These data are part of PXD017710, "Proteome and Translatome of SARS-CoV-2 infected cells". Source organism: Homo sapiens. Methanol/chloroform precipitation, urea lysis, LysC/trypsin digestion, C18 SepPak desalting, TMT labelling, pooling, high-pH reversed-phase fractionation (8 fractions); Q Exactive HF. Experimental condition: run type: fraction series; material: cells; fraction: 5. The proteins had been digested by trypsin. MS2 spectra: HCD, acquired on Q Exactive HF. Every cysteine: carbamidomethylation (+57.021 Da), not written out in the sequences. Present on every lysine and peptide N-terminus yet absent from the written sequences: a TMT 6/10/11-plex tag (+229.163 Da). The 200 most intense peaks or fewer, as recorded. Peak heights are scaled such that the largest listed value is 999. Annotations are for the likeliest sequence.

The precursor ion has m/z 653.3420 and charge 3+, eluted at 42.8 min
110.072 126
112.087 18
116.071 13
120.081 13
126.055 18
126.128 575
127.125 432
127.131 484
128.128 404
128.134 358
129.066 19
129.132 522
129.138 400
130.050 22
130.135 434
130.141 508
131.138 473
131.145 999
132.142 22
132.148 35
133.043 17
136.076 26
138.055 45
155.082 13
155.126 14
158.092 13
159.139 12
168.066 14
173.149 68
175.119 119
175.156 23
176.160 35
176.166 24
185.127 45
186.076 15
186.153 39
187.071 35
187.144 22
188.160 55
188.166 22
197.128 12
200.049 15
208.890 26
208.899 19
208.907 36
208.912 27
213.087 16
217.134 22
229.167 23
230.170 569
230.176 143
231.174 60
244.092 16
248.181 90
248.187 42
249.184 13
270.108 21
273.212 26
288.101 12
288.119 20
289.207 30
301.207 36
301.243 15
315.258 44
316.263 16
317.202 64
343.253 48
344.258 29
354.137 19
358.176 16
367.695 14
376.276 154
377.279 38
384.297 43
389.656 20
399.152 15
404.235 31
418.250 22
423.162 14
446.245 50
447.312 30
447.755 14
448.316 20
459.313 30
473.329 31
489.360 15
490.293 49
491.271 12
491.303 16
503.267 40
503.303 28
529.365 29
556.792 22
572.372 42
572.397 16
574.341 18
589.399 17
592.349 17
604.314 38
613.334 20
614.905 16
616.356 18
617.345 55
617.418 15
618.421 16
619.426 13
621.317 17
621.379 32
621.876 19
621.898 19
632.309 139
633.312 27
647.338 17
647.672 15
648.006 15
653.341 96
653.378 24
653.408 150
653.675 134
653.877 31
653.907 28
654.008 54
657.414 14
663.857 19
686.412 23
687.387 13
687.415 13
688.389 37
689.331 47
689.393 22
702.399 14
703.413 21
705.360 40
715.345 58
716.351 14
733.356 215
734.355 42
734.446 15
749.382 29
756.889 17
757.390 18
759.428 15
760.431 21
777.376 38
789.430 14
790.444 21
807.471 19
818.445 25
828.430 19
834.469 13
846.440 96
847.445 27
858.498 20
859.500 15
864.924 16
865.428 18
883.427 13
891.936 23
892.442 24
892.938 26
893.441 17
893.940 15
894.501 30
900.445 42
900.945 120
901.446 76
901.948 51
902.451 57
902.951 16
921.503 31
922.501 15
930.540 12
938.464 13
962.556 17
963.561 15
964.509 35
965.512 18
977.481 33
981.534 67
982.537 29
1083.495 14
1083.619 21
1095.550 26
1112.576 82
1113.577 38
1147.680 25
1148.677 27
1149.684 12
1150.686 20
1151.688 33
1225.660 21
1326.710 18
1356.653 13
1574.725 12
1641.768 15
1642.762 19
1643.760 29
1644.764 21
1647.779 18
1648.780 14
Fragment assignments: tag reporter 131.145 | tag reporter 126.128 | tag ion 230.170 | tag reporter 129.132 | tag reporter 130.141 | tag reporter 127.131 | tag reporter 131.138 | tag reporter 130.135 | tag reporter 127.125 | tag reporter 128.128 | tag reporter 129.138 | tag reporter 128.134 | b5 733.356 | b4 632.309 | p+++ M+1 653.675 | y1 175.119 | b6 846.440 | p+++ 653.341 | y8 1112.576 | y7 981.534 | b1 317.202 | tag ion M+1 231.174 | b5-H2O 715.345 | p+++ M+2 654.008 | b2 446.245 | y3-NH3 572.372 | b5 M+1 734.355 | b3 503.267 | a5 705.360 | a4 604.314 | y8 M+1 1113.577 | y7-NH3 964.509 | tag reporter M+1 132.148 | b7 977.481 | y5++ 404.235 | y6 894.501 | a1 289.207 | y7 M+1 982.537 | b6 M+1 847.445 | b4 M+1 633.312 | y8-NH3 1095.550 | a6 818.445 | y8++ 556.792 | tag reporter M+1 132.142 | a2 418.250 | y4-NH3 703.413 | y5-NH3 790.444 | y9 1225.660 | int. GET-H2O 270.108 | int. GET 288.119 | y9++ 613.334 | b6-H2O 828.430 | y5 807.471 | y10++ 663.857 | y12++ M+1 757.390 | y10 1326.710 | y7-NH3 M+1 965.512 | imm R-NH3 112.087 | y3 589.399 | y12++ 756.889 | p-H2O+++ 647.338 | p-H2O+++ M+2 648.006 | p-H2O+++ M+1 647.672 | b5-H2O M+1 716.351 | y6++ 447.755 | y1-NH3 158.092 | y7++ 491.271
Leading candidate: SEGETIMSSSMGKR [0.99]
Mods: only the fixed ones
Elemental formula: C74[13C]8H142N20[15N]2O28S2
Protein match: Coatomer subunit delta (ARCN1, P48444)
Residues: 244-257